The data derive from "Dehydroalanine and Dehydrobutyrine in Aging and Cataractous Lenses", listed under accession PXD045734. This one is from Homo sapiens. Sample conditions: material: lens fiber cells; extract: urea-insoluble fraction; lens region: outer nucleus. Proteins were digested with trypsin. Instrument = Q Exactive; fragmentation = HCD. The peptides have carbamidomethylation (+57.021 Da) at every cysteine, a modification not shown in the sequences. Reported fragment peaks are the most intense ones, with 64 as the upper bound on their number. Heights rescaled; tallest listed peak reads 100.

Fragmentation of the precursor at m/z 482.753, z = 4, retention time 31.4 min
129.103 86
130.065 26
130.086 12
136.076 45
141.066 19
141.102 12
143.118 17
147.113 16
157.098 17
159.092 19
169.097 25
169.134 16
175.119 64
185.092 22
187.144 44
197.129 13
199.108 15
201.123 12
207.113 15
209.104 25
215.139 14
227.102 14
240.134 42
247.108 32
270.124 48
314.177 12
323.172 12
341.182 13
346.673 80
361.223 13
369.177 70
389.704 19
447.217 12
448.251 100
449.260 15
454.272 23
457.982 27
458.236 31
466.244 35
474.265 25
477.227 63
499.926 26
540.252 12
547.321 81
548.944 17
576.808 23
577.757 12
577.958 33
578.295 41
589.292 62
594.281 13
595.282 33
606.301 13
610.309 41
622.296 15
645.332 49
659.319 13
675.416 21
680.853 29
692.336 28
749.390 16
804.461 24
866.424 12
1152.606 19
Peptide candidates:
- VPSFHAHGYQEKVSSVR	99%
Mods: none | Elemental formula: C86H130N26O25 | Calculated monoisotopic mass: 1926.9700 Da | Protein's organism: Homo sapiens | Precursor neutral mass: 1926.983 Da | Cleavage: one end was not made by the enzyme | Stretches of unproven order: G8-Q10, S15-V16
Interpreted peaks: 136.08 immonium Y, 169.13 a2, 175.12 y1, 197.13 b2, 361.22 y3, 448.25 y4, 457.98 y16++++, 458.24 y16++++ M+1, 499.93 y13+++, 547.32 y5, 548.94 y14+++, 576.81 y10++, 577.96 y15+++, 578.30 y15+++ M+1, 610.31 y16+++, 645.33 y11++, 675.42 y6, 680.85 y12++, 749.39 y13++, 804.46 y7, 866.42 y15++, 1152.61 y10